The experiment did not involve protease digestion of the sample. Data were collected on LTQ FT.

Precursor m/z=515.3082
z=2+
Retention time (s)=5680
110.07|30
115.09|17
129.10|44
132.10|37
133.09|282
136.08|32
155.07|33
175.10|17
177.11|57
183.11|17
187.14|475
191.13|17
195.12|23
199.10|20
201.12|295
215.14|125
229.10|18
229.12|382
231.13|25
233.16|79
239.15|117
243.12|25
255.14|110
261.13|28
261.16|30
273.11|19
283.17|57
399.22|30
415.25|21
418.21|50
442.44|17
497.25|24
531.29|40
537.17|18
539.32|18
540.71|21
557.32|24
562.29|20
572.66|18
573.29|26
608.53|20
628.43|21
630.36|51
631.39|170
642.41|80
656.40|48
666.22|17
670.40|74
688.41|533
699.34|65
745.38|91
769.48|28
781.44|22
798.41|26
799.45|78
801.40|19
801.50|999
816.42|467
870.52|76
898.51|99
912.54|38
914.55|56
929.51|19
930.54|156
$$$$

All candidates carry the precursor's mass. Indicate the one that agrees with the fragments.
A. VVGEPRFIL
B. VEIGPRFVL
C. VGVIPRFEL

B fits best. Matches among the b and y ions: 3 for A, 9 for B and 4 for C.

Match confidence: 99%
What each peak is: y1 (132.10), a2 (201.12), b2 (229.12), b4 (399.22), y5 (631.39), y6 (688.41), b7-H2O (781.44), b7 (799.45), y7 (801.50), a8 (870.52), b8 (898.51), y8-H2O (912.54), y8 (930.54)
Probably co-isolated: TLADVLYHV (2+), giving b2 (215.14), y2 (255.14), y3 (418.21), y4 (531.29), y5 (630.36), y6 (745.38), y7 (816.42), y8 (929.51)